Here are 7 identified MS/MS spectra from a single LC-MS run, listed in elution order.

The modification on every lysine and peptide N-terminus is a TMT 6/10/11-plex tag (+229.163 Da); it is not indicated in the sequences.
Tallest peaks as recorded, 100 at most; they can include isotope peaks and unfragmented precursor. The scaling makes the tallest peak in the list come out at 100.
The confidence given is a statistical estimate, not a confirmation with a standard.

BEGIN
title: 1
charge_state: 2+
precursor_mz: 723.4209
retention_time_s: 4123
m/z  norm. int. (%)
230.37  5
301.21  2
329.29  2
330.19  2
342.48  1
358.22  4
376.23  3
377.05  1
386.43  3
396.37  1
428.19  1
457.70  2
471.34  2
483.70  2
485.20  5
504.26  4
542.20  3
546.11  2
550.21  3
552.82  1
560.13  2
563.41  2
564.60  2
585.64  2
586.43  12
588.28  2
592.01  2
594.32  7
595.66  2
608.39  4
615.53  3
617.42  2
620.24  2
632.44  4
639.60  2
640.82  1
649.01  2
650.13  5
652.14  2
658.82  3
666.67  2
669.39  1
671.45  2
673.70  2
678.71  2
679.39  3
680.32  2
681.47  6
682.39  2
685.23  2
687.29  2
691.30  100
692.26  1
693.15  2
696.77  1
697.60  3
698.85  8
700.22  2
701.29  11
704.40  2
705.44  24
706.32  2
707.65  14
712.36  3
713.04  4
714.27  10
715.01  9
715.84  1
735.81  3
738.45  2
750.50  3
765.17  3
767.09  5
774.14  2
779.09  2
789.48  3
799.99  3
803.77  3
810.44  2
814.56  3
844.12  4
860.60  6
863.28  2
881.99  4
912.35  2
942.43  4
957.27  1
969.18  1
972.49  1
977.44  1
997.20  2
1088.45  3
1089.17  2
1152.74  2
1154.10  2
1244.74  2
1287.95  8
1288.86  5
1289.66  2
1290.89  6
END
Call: QLDEVQQK (confidence 90%)
Precursor mass error: -1.3 ppm | Intensity explained: 11%
Peaks accounted for:
376.23	y1
471.34	b2
504.26	y2
586.43	b3
632.44	y3
714.27	parent-H2O++
814.56	b5
860.60	y5
942.43	b6

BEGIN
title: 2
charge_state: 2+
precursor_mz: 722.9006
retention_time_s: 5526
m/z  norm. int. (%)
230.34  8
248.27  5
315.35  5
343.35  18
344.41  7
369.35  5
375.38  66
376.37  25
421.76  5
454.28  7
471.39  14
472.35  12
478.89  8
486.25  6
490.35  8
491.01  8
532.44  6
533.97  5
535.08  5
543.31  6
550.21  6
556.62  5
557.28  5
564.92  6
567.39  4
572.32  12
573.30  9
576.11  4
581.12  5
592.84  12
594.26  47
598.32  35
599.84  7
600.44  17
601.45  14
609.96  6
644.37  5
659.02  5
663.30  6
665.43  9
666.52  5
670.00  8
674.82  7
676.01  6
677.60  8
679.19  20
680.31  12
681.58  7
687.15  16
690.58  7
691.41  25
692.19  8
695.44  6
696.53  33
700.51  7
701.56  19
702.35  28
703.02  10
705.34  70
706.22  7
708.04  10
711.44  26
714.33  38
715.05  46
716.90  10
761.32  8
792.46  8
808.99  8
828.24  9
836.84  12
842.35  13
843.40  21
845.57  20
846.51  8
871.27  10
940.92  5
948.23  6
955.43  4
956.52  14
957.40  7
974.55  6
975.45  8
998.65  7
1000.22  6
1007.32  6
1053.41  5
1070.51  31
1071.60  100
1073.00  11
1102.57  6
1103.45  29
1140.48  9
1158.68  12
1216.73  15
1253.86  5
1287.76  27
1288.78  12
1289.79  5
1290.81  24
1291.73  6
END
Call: LQEQNIDSLR (confidence 99%)
Precursor mass error: -1.2 ppm | Intensity explained: 22%
Peaks accounted for:
315.35	a1
343.35	b1
375.38	y3
454.28	b2-NH3
471.39	b2
490.35	y4
572.32	a3
600.44	b3
711.44	b4-NH3
714.33	parent-H2O++
845.57	y7
846.51	y7 isotope
956.52	y8-H2O
957.40	y8-H2O isotope
974.55	y8
1070.51	b7
1102.57	y9

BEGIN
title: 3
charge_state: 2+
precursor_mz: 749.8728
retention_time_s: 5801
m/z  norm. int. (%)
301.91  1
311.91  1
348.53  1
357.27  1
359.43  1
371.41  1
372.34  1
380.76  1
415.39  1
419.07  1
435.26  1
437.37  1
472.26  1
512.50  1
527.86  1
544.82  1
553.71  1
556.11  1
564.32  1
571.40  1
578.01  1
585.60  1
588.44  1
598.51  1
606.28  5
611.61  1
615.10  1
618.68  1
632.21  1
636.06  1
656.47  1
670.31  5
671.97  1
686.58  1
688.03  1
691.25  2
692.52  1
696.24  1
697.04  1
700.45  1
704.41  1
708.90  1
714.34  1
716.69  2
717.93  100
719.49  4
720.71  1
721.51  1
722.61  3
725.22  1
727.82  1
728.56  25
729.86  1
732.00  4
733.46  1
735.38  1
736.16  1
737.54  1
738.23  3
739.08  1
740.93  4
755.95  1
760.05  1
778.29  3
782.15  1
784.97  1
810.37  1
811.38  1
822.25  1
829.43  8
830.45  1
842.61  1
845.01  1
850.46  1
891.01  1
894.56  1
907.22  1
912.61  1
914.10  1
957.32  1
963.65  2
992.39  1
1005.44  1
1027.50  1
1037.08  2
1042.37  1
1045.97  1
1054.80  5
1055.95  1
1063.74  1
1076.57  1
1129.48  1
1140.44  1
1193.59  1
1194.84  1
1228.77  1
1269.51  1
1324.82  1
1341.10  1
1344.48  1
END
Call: EILEDYAGGM[+15.9949]R (confidence 90%)
Precursor mass error: -1.7 ppm | Intensity explained: 8%
Peaks accounted for:
670.31	y6
740.93	parent-H2O++
829.43	b5
830.45	b5 isotope

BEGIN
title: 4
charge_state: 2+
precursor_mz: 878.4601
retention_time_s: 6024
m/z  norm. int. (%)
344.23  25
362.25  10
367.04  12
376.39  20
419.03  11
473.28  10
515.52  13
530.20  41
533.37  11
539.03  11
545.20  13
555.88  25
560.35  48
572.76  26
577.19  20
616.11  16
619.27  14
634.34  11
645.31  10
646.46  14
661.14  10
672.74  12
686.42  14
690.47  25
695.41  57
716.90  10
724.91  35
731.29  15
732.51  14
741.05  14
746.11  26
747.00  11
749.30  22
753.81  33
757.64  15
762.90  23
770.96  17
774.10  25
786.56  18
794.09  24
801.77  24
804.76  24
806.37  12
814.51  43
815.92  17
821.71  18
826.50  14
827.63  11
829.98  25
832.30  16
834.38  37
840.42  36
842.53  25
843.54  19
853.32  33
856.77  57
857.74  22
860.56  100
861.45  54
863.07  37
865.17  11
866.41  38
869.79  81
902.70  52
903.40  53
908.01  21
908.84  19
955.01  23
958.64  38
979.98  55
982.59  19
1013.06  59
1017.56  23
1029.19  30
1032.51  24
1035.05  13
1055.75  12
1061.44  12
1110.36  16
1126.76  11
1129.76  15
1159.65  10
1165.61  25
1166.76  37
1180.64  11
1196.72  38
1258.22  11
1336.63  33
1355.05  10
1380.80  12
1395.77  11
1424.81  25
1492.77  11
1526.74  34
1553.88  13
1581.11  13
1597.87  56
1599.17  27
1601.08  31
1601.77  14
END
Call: NSETLENFSEK (confidence 90%)
Precursor mass error: -2.0 ppm | Intensity explained: 15%
Peaks accounted for:
344.23	b1
376.39	y1
560.35	b3
661.14	b4
853.32	y5
869.79	parent-H2O++
903.40	b6
982.59	y6
1017.56	b7
1196.72	y8
1380.80	b10

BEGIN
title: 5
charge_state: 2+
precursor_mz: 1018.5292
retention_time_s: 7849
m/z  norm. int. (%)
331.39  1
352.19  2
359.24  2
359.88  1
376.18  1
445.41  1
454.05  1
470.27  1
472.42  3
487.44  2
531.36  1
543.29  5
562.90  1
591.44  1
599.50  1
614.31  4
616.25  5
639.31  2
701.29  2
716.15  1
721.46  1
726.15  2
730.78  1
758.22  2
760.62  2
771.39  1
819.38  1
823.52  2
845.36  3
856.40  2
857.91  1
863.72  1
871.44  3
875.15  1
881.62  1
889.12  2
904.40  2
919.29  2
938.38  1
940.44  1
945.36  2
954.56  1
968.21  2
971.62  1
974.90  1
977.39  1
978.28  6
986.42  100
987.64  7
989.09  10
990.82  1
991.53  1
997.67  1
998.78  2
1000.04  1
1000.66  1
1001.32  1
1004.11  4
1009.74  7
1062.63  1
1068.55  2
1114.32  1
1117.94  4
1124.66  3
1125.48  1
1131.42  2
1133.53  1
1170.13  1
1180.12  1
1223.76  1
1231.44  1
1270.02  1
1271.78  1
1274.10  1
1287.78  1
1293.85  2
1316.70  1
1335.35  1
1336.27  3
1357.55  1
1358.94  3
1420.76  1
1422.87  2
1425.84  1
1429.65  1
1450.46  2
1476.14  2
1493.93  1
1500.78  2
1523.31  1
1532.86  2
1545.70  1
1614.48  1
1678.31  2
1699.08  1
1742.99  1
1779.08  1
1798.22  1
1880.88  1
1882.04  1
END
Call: ELAASGVM[+15.9949]LTSDENVVR (confidence 99%)
Precursor mass error: -1.0 ppm | Intensity explained: 48%
Peaks accounted for:
472.42	b2
487.44	y4
543.29	b3
614.31	b4
616.25	y5
986.42	b8-H2O
1009.74	parent-H2O++
1117.94	b9

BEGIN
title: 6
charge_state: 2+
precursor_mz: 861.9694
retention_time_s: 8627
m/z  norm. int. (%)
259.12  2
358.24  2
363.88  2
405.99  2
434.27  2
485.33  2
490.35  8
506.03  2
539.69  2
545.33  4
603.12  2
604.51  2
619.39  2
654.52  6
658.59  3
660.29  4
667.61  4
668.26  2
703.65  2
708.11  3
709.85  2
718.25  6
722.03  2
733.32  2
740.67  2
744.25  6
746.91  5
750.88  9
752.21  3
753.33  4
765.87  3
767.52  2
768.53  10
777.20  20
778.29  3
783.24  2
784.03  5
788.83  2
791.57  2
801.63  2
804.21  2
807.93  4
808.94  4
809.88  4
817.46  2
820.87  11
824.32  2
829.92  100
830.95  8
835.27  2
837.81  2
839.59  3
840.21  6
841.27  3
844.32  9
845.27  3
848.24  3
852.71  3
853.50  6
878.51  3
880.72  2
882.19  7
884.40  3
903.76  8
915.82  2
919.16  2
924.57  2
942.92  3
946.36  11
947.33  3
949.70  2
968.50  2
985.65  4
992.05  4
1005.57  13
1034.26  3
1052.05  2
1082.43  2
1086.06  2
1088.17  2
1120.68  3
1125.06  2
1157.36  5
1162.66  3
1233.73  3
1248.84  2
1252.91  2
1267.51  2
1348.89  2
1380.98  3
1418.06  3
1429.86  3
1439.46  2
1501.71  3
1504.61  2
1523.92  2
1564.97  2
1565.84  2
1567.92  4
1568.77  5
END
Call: IM[+15.9949]IDLDGTENK (confidence 90%)
Precursor mass error: -1.9 ppm | Intensity explained: 15%
Peaks accounted for:
358.24	y1-H2O
490.35	y2 or b2
619.39	y3
718.25	b4
777.20	y5
778.29	y5 isotope
946.36	b6
947.33	b6 isotope
1005.57	y7

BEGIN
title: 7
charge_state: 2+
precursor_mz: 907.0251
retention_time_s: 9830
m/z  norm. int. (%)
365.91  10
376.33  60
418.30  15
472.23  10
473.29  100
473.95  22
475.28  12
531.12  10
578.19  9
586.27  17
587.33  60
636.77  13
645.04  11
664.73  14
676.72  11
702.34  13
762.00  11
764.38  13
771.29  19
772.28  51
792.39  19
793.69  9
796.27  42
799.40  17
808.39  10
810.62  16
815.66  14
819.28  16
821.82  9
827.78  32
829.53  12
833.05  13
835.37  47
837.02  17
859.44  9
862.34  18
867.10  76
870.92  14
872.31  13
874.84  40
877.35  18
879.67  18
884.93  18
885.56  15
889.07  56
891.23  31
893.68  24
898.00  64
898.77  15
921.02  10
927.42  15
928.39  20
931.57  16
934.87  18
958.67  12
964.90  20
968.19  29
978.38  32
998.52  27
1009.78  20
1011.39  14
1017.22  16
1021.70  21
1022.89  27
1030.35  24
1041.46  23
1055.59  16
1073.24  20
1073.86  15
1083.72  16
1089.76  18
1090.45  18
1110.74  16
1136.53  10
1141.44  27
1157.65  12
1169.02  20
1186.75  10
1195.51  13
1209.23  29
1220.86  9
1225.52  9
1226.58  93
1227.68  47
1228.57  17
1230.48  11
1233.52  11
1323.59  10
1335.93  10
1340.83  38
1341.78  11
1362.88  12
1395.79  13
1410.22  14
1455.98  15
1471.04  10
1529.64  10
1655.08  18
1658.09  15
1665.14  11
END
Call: QDIGEILIDNPK (confidence 99%)
Precursor mass error: -2.3 ppm | Intensity explained: 32%
Peaks accounted for:
376.33	y1
473.29	y2 or b2
586.27	b3
587.33	y3
702.34	y4
772.28	b5
885.56	b6
898.00	parent-H2O++
928.39	y6
998.52	b7
1041.46	y7
1226.58	b9
1227.68	y9
1228.57	y9 isotope
1323.59	b10-NH3 or y10-NH3
1340.83	y10
1341.78	y10 isotope
1455.98	y11

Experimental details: Protease: trypsin. Acquired on Orbitrap Fusion Lumos with CID. Fragment masses are of low resolution, good to about 0.5 m/z.